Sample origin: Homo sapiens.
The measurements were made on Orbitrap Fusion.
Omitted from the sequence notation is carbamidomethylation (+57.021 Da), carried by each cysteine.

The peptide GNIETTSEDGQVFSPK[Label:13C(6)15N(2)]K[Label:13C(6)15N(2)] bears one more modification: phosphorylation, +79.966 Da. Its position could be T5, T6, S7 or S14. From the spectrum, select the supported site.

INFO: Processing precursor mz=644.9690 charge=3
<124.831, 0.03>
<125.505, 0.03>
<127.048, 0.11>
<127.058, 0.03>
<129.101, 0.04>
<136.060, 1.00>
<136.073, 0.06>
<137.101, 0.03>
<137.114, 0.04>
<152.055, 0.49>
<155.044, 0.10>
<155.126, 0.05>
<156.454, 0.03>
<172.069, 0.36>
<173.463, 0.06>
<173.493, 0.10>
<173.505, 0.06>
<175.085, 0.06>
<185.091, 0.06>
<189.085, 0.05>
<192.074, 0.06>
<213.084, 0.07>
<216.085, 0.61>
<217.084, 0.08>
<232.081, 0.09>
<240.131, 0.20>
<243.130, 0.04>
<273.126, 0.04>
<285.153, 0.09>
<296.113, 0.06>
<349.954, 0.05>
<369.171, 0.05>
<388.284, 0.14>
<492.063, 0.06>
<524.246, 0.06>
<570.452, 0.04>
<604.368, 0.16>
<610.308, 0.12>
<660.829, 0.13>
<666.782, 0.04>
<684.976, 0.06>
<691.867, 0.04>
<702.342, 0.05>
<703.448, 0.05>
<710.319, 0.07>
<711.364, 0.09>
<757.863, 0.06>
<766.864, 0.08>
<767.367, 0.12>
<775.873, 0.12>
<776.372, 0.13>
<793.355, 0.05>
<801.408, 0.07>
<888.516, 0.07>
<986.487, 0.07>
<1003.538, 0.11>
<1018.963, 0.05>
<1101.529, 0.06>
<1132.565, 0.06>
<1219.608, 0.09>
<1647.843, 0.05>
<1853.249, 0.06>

site: S14 | peptide: GNIETTSEDGQVFS[Phospho]PK[Label:13C(6)15N(2)]K[Label:13C(6)15N(2)]. The site that agrees with y6 at 801.408, y8 at 986.487 and y9 at 1101.529 is S14 and not S7. Placement on S14 fits y6 at 801.408, y8 at 986.487 and y9 at 1101.529; placement on T6 does not. The modification must be on S14, not on T5, to fit y6 at 801.408, y8 at 986.487 and y9 at 1101.529.

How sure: confident, 99%
Annotated peaks: y1-H2O at 137.11; b2-NH3 at 155.04; y1 at 155.13; b2 at 172.07; b3 at 285.15; y3 at 388.28; y5-H3PO4 at 604.37; y11-H3PO4++ at 610.31; y12-H3PO4++ at 660.83; y5 at 702.34; y6-H3PO4 at 703.45; y13-H3PO4++ at 711.36; y14-H3PO4++ at 775.87; y14-H3PO4++ 13C at 776.37; y6 at 801.41; y8-H3PO4 at 888.52; y8 at 986.49; y9-H3PO4 at 1003.54; y9 at 1101.53; y10-H3PO4 at 1132.57; y11-H3PO4 at 1219.61